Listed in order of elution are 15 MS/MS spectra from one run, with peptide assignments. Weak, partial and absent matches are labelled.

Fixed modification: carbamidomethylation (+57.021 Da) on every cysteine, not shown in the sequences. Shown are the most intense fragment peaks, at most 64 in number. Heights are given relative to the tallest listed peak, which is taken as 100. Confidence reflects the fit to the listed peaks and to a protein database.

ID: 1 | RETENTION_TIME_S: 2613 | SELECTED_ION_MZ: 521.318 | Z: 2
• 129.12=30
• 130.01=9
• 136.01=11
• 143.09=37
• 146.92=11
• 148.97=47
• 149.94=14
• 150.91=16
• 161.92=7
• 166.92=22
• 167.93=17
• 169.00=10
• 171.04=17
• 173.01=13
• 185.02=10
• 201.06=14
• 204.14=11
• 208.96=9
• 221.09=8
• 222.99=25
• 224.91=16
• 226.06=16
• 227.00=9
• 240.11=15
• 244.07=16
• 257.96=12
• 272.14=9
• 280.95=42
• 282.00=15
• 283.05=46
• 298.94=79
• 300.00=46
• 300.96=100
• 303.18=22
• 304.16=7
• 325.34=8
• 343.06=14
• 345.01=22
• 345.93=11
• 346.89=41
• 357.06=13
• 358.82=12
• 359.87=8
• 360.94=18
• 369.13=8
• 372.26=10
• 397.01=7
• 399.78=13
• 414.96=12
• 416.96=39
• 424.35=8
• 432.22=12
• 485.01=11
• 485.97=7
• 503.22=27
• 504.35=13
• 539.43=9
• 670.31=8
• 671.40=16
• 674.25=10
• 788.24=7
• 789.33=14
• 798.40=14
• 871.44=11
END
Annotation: 146.92 is y1 +K | 244.07 is y2 +P | 372.26 is y3 +K | 300.96 is y5^2 +LN[+0.9840] | 671.40 is y6 +A | 871.44 is y8 +SL | 171.04 is b2 +AV | 257.96 is b3 +S | 670.31 is b7 | 798.40 is b8 +K | 129.12 is y1-H2O | 226.06 is y2-H2O | 240.11 is b3-H2O | 143.09 is a2
Best match: AVSLALN[+0.9840]KPK
Est. probability: 0.95
Modifications: deamidation on N7
Calculated monoisotopic mass: 1040.6230 Da
Bonds covered: 7 of 9
Order not shown by the fragments: A1-V2, L6-N7

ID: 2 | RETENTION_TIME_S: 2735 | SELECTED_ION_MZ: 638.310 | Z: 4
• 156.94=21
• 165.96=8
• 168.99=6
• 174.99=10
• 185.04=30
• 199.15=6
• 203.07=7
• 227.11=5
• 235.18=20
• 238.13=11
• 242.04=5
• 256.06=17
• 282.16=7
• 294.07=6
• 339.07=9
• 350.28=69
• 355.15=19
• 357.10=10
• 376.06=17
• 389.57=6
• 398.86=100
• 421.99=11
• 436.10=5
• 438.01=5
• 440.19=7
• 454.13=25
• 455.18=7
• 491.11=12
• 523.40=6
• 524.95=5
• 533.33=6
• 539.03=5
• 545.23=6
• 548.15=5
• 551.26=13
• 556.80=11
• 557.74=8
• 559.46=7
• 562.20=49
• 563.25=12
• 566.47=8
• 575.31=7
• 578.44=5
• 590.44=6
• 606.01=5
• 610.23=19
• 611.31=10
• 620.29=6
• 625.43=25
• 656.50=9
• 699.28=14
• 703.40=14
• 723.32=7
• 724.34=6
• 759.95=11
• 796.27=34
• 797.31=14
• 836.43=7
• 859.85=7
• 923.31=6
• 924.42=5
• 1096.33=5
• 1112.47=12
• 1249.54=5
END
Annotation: 174.99 is y1 +R | 376.06 is y3 +NS | 491.11 is y4 +D | 562.20 is y5 +A | 699.28 is y6 +H | 350.28 is y6^2 | 796.27 is y7 +P | 398.86 is y7^2 | 1112.47 is y11 | 556.80 is y11^2 | 1249.54 is y12 +H | 703.40 is y14^2 +GV | 759.95 is y15^2 +I | 859.85 is y17^2 +SL | 185.04 is b2 +SP | 256.06 is b3 +A | 357.10 is b4 +T | 238.13 is b3-H2O | 339.07 is b4-H2O | 440.19 is b5-H2O | 563.25 is y5+i | 797.31 is y7+i
Best match: SPATTTTTASLIGVHGSGDPHADNSR
Est. probability: 0.99
Modifications: none
Calculated monoisotopic mass: 2549.2106 Da
Bonds covered: 14 of 25
Order not shown by the fragments: S1-P2, T5-A9, S10-L11, G13-V14, G16-D19, N24-S25

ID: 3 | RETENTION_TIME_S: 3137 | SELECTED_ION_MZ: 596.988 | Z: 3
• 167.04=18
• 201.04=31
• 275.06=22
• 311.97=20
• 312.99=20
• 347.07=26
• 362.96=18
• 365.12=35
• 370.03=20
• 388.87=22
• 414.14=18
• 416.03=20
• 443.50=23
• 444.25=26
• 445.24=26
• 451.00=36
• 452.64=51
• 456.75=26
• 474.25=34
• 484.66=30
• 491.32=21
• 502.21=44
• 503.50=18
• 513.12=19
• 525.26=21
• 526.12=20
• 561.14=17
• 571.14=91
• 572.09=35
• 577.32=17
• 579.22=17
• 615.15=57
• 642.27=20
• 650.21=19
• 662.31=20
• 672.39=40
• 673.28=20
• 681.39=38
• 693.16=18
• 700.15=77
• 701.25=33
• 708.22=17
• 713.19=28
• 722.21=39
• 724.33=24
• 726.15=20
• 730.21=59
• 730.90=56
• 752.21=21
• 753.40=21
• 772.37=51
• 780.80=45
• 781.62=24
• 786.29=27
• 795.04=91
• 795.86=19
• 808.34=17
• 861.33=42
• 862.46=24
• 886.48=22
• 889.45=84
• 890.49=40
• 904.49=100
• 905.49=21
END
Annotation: 362.96 is y3 +TDK | 491.32 is y4 +K | 693.16 is y6 +SN[+0.9840] | 904.49 is y8 +PN | 452.64 is y8^2 | 730.21 is y13^2 | 444.25 is b4 | 772.37 is b7 +QSL | 650.21 is b12^2 | 642.27 is b6-NH3 | 905.49 is y8+i
Best match: MKALQSLIPNSN[+0.9840]KTDK
Est. probability: 0.85
Also possible: MKALQSLIPN[+0.9840]SNKTDK - 0.15
Modifications: deamidation on N12
Calculated monoisotopic mass: 1787.9451 Da
Bonds covered: 7 of 15
Order not shown by the fragments: M1-A3, Q5-L7, P9-N10, S11-N12, T14-K16

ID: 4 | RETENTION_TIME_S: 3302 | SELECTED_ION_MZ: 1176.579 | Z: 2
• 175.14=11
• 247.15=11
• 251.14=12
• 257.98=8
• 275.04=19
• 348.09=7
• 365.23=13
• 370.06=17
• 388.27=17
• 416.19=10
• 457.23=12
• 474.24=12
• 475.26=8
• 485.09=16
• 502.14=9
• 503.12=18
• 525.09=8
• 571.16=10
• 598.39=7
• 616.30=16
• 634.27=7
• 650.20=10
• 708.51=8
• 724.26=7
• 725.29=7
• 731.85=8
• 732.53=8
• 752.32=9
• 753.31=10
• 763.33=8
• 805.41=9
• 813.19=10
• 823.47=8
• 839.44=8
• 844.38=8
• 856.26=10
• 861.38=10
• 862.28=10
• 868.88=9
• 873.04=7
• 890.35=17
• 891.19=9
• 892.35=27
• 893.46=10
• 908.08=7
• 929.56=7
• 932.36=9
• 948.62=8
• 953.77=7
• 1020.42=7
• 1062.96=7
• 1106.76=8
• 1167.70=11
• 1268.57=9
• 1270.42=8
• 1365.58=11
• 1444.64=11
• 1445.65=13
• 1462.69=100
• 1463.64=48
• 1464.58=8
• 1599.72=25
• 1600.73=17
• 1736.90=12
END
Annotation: 175.14 is y1 +R | 650.20 is y5 | 763.33 is y6 +I | 892.35 is y7 +E | 1268.57 is y11 | 1365.58 is y12 +P | 1462.69 is y13 +P | 731.85 is y13^2 | 1599.72 is y14 +H | 1736.90 is y15 +H | 868.88 is y15^2 | 1062.96 is y18^2 +HHL | 503.12 is b4 | 616.30 is b5 +L | 753.31 is b6 +H | 890.35 is b7 +H | 1444.64 is y13-H2O | 1445.65 is y13-NH3 | 348.09 is b3-H2O | 485.09 is b4-H2O | 598.39 is b5-H2O | 725.29 is a6 | 862.28 is a7 | 1167.70 is p-H2O^2 | 891.19 is b7+i | 893.46 is y7+i | 1463.64 is y13+i | 1600.73 is y14+i
Best match: IN[+0.9840]HHLHHPPSSSDEISQFLR
Est. probability: 0.60

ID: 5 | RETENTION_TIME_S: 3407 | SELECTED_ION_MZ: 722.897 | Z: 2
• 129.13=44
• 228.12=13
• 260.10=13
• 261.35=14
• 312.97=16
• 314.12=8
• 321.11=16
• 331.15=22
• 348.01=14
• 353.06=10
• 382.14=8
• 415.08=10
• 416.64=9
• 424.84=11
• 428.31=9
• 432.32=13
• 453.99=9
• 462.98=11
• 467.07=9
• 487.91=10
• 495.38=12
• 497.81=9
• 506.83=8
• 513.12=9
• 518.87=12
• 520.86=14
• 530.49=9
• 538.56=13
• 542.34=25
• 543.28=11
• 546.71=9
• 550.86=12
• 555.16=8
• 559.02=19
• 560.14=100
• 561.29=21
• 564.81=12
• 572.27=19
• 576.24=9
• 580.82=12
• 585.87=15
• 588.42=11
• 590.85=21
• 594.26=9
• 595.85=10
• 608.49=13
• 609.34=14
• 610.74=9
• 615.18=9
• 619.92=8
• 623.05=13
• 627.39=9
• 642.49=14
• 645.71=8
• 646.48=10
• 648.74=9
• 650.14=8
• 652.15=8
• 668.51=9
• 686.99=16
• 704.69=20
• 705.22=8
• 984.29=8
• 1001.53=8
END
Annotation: 348.01 is y3 +SNK | 560.14 is y5 +PN[+0.9840] | 1001.53 is y9 | 260.10 is b2 +MK | 331.15 is b3 +A | 572.27 is b5 +LQ | 129.13 is y1-H2O | 555.16 is b5-NH3 | 561.29 is y5+i
Best match: MKALQSLIPN[+0.9840]SNK
Est. probability: 0.90
Also possible: MKALQSLIPNSN[+0.9840]K - 0.05
Modifications: deamidation on N10
Calculated monoisotopic mass: 1443.7756 Da
Bonds covered: 6 of 12
Order not shown by the fragments: M1-K2, S6-I8, P9-N10, S11-K13

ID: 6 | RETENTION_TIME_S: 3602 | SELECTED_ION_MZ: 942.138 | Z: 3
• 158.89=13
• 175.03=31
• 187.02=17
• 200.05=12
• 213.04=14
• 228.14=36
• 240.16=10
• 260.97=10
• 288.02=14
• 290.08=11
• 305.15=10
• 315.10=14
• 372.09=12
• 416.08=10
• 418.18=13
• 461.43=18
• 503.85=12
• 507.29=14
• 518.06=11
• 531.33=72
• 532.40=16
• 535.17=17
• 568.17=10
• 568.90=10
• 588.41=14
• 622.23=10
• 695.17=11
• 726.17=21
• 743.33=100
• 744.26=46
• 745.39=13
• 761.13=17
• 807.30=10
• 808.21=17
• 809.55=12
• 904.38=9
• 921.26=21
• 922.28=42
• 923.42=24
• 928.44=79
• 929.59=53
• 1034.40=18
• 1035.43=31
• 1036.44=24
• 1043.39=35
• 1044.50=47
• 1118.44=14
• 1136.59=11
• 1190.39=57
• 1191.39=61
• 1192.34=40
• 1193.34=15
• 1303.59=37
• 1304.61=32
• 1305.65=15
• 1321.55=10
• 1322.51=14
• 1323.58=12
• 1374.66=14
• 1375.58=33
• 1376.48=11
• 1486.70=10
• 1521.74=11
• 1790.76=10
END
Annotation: 175.03 is y1 +R | 290.08 is y2 +D | 418.18 is y3 +K | 531.33 is y4 +L | 743.33 is y6 +PD | 372.09 is y6^2 | 928.44 is y8 +GQ | 1043.39 is y9 +D | 1190.39 is y10 +F | 1303.59 is y11 +L | 1374.66 is y12 +A | 1044.50 is y19^2 | 228.14 is b2 +LN | 535.17 is b5 +IGH | 622.23 is b6 +S | 922.28 is b9 +N[+0.9840]AN | 1035.43 is b10 +I | 568.90 is b11^2 +T | 1322.51 is b13 +GE | 1521.74 is b15 +QA | 761.13 is b15^2 | 807.30 is y14-H2O^2 | 1118.44 is b11-H2O | 200.05 is a2 | 726.17 is b14^2 or y6-NH3 | 904.38 is b9-H2O or y25^3 | 1136.59 is b11 or y21-H2O^2 | 532.40 is y4+i | 744.26 is y6+i | 923.42 is b9+i | 929.59 is y8+i | 1036.44 is b10+i | 1304.61 is y11+i | 1323.58 is b13+i
Best match: LNIGHSN[+0.9840]ANITGEQALFDGQPDLKDR
Est. probability: 0.70
Also possible: LNIGHSNAN[+0.9840]ITGEQALFDGQPDLKDR - 0.20; LNIGHSNANITGEQALFDGQPDLKDR at M+1 - 0.05

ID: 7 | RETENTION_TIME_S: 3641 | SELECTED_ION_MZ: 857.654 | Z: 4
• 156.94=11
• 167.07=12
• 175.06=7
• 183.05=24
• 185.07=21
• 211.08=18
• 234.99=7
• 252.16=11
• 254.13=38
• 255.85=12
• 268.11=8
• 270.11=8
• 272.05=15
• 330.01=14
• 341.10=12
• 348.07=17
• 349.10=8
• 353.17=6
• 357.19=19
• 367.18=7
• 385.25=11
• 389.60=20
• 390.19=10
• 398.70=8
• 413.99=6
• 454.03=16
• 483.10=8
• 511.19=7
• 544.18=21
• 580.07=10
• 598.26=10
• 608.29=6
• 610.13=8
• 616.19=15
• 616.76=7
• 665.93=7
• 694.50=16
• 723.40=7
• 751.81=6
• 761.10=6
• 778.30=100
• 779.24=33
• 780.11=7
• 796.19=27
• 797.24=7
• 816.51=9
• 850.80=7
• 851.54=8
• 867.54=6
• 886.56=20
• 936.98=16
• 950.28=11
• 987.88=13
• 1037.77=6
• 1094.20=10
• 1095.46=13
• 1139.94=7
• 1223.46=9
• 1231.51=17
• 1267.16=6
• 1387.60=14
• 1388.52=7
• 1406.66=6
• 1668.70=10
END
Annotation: -
Best match: no peptide assigned

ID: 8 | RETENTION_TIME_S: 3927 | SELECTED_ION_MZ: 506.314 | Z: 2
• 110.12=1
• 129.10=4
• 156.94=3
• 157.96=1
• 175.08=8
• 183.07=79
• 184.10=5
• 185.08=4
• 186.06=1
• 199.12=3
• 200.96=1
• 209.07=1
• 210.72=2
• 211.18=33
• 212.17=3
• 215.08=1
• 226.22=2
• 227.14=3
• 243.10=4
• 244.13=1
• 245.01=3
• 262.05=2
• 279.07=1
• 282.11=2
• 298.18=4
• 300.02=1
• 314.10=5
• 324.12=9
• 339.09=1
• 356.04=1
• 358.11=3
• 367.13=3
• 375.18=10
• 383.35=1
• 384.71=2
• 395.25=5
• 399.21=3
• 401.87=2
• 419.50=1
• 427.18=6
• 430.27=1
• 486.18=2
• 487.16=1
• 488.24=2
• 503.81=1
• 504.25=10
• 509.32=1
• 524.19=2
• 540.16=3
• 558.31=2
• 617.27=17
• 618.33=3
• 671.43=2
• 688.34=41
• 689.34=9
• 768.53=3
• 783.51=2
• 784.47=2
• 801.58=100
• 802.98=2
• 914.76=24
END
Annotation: 175.08 is y1 +R | 262.05 is y2 +S | 375.18 is y3 +I | 504.25 is y4 +E | 617.27 is y5 +L | 688.34 is y6 +A | 801.58 is y7 +L | 211.18 is b2 +PI | 324.12 is b3 +L | 395.25 is b4 +A | 245.01 is y2-NH3 | 358.11 is y3-NH3 | 486.18 is y4-H2O | 183.07 is a2 | 618.33 is y5+i | 689.34 is y6+i
Best match: PILALEISR
Est. probability: 0.99
Modifications: none
Calculated monoisotopic mass: 1010.6124 Da
Bonds covered: 7 of 8
Order not shown by the fragments: P1-I2

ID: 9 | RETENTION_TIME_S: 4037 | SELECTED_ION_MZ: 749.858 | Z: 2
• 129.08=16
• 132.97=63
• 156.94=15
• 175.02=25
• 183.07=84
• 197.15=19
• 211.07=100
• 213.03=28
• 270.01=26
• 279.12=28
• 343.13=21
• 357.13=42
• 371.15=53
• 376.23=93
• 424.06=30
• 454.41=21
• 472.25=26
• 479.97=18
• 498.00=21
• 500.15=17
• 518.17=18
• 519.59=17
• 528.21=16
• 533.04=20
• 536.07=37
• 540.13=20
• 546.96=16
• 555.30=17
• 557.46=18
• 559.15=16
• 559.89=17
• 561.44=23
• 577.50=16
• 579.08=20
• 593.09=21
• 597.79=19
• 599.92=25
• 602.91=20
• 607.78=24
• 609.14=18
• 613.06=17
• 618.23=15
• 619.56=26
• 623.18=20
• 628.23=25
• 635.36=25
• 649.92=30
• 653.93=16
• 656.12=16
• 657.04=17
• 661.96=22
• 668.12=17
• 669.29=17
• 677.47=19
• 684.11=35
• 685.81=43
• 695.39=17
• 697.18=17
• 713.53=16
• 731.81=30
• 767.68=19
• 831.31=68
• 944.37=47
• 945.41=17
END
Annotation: 175.02 is y1 +R | 498.00 is y4 +AHD | 684.11 is y5 +W | 831.31 is y6 +F | 944.37 is y7 +I | 635.36 is y10^2 +PDI | 555.30 is b6 | 668.12 is b7 +I | 156.94 is y1-H2O | 424.06 is b5-H2O | 945.41 is y7+i
Best match: GDGPDIIFWAHDR
Est. probability: 0.98
Modifications: none
Calculated monoisotopic mass: 1497.7001 Da
Bonds covered: 6 of 12
Taxon: Escherichia coli
Order not shown by the fragments: G1-G3, P4-I6, A10-D12

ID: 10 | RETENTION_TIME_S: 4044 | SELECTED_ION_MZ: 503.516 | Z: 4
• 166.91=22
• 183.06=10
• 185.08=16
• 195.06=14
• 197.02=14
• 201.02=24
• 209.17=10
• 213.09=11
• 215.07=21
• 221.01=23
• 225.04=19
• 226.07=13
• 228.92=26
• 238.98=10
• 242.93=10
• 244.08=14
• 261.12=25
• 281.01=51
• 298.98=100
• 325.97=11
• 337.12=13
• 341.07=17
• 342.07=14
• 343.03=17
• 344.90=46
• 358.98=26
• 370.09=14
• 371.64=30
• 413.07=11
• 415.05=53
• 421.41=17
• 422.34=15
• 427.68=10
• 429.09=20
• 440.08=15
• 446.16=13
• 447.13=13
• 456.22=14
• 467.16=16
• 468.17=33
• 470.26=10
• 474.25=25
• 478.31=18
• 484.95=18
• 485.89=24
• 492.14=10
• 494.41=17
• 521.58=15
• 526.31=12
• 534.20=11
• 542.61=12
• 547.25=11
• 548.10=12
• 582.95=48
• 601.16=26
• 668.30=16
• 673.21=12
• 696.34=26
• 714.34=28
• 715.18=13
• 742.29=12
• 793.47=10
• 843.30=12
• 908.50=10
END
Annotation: 261.12 is y2 +NK | 447.13 is y4 +AN[+0.9840] | 548.10 is y5 +T | 742.29 is y7 +GH | 843.30 is y8 +T | 601.16 is b5 | 714.34 is b6 +I | 468.17 is b4-H2O | 696.34 is b6-H2O | 344.90 is a3 | 244.08 is y2-NH3 or b4^2 | 715.18 is b6+i
Best match: EDKIDILVELTGHTAN[+0.9840]NK
Est. probability: 0.80
Also possible: EDKIDILVELTGHTANN[+0.9840]K - 0.10

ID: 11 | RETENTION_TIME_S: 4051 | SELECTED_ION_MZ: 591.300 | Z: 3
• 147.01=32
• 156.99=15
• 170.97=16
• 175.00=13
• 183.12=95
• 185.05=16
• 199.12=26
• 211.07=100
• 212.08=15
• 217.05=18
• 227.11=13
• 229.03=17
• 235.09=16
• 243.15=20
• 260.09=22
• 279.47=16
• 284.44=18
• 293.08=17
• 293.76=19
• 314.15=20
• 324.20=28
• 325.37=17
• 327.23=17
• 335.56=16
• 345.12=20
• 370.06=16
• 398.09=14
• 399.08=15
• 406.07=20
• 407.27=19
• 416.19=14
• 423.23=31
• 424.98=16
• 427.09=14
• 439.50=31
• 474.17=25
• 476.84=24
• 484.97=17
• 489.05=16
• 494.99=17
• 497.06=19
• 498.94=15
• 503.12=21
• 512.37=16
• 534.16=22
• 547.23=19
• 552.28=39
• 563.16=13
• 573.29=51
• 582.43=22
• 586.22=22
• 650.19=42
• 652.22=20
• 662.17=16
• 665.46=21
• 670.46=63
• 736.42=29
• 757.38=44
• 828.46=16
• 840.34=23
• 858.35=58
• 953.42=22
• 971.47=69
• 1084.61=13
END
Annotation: 147.01 is y1 +K | 260.09 is y2 +L | 423.23 is y3 +Y | 552.28 is y4 +E | 665.46 is y5 +I | 217.05 is b2 +TD | 345.12 is b3 +K | 416.19 is b4 +A | 503.12 is b5 +S | 650.19 is b6 +M[+15.9949] | 439.50 is b8^2 +LD | 398.09 is b4-H2O | 399.08 is b4-NH3
Best match: TDKASM[+15.9949]LDEVIEYLK at M+1
Est. probability: 0.99
Modifications: oxidation on M6
Calculated monoisotopic mass: 1769.8757 Da
Bonds covered: 11 of 14
Order not shown by the fragments: T1-D2, L7-D8, E9-V10

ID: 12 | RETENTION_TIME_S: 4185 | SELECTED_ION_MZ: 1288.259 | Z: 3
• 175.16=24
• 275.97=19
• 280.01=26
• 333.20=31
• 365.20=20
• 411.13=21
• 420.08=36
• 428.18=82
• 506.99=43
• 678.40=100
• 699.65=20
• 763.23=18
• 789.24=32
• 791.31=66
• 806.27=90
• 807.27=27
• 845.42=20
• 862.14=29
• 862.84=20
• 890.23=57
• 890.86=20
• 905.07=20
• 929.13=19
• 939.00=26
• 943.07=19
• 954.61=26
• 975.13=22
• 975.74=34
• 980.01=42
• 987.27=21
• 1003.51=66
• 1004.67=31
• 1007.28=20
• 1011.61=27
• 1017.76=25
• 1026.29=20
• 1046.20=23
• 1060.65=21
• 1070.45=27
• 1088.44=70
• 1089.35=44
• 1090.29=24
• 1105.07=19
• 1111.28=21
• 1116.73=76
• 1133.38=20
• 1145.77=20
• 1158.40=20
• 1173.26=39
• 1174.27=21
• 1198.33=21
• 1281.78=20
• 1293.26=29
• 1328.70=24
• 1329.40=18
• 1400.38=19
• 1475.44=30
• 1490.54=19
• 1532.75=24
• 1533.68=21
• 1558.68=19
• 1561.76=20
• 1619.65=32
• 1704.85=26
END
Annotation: 175.16 is y1 +R | 275.97 is y2 +T | 333.20 is y3 +G | 420.08 is y4 +S | 506.99 is y5 +S | 678.40 is y7 +GN | 806.27 is y8 +Q | 1133.38 is y11 +NNV | 1475.44 is y15 | 1532.75 is y16 +G | 1619.65 is y17 +S | 428.18 is b4 | 791.31 is b7 +FSE | 890.23 is b8 +V | 1003.51 is b9 +L | 1116.73 is b10 +I | 789.24 is y8-NH3 | 411.13 is b4-NH3 | 763.23 is a7 | 1561.76 is a17 | 807.27 is y8+i | 1004.67 is b9+i | 1533.68 is y16+i
Best match: RVGDFSEVLIGGGSGSAAACFGFSGGGNNNNVQGNSSGTR at M+1
Est. probability: 0.90
Modifications: only the fixed ones
Calculated monoisotopic mass: 3860.7521 Da
Bonds covered: 16 of 39
Order not shown by the fragments: R1-D4, F5-E7, G11-F23, G26-N29, N30-V32, G34-N35

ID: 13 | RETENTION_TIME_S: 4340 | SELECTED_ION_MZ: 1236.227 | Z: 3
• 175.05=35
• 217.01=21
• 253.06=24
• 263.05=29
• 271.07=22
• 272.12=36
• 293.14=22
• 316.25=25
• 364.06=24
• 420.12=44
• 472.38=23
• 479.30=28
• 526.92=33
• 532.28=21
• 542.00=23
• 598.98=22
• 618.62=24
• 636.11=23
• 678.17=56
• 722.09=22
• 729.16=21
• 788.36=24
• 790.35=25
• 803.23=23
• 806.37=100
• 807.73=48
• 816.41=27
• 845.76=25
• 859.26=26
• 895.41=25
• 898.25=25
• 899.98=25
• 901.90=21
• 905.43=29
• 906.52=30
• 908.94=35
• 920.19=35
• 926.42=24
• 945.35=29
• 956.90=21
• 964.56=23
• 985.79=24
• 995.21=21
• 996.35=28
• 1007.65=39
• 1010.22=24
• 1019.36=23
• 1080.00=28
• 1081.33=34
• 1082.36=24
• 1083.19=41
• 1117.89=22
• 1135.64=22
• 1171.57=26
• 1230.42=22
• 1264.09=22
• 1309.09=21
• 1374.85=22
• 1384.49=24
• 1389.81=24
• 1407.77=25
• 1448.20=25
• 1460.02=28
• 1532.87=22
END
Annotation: 175.05 is y1 +R | 420.12 is y4 +SGT | 678.17 is y7 +GNS | 806.37 is y8 +Q | 905.43 is y9 +V | 1019.36 is y10 +N | 985.79 is y20^2 | 272.12 is b3 +VGD | 1135.64 is b25-H2O^2 | 788.36 is y8-H2O or b18^2
Best match: VGDFSEVLIGGGSGSAAACFGFSGGGNNNNVQGNSSGTR at M+1
Est. probability: 0.60

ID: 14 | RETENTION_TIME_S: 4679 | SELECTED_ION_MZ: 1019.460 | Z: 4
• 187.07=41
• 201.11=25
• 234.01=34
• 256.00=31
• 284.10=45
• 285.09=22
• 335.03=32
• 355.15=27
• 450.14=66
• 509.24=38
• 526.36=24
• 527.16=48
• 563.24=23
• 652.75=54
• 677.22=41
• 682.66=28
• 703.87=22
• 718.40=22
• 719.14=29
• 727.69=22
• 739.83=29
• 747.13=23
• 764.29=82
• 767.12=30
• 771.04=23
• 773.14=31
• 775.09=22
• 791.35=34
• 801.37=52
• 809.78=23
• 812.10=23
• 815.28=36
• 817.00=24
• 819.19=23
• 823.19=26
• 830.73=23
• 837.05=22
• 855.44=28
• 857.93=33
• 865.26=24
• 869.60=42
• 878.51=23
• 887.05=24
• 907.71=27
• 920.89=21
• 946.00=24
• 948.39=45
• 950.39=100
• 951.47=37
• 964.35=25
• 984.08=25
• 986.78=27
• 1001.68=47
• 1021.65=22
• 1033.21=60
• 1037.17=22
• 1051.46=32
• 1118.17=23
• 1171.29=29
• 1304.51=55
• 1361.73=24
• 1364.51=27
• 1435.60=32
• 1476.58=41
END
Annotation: 234.01 is y2 +SK | 335.03 is y3 +T | 450.14 is y4 +D | 563.24 is y5 +I | 677.22 is y6 +N | 764.29 is y7 +S | 950.39 is y8 +W | 1304.51 is y11 +PWA | 652.75 is y11^2 | 1476.58 is y13 +N[+0.9840]G | 964.35 is b8 | 526.36 is b9^2 +S | 1364.51 is b12 +IAE | 682.66 is b12^2 | 1435.60 is b13 +A | 718.40 is b13^2 | 948.39 is b17^2 | 951.47 is y8+i
Best match: HM[+15.9949]NADTDYSIAEAAFNKGETAMTIN[+0.9840]GPWAWSNIDTSK
Est. probability: 0.90
Modifications: oxidation on M2 and deamidation on N25
Calculated monoisotopic mass: 4073.8048 Da
Bonds covered: 14 of 36
Taxon: Escherichia coli
Order not shown by the fragments: H1-Y8, I10-E12, A14-K17, G18-I24, N25-G26, P27-A29, S36-K37

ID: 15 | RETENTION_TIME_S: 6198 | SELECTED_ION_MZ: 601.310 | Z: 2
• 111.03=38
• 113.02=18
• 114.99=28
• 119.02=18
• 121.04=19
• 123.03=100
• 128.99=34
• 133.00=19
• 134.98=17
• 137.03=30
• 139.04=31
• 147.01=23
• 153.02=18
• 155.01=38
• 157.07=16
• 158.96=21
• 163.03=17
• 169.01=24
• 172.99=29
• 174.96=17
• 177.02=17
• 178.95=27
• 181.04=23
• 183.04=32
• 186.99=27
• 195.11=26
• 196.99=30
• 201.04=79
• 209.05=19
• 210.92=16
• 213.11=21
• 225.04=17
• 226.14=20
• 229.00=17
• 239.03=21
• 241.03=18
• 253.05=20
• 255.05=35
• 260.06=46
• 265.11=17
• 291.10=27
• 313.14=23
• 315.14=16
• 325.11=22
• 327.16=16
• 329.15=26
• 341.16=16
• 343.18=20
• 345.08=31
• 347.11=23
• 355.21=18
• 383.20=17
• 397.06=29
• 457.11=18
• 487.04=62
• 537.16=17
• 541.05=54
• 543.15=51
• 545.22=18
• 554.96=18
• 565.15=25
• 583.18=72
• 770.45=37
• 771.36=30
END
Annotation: -
Best match: unidentified

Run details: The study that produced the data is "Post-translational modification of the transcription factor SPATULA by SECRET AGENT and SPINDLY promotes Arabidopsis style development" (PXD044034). Species: Arabidopsis thaliana. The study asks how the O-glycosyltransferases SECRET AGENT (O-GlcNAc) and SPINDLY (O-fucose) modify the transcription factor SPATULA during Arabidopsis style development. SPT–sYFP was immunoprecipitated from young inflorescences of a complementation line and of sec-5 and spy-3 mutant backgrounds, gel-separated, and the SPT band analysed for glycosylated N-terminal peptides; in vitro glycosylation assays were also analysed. Sample conditions: material: inflorescence. Digested with trypsin. Note that the data were acquired on Orbitrap Fusion with HCD fragmentation. MS2 resolution: low (0.5 m/z tolerance).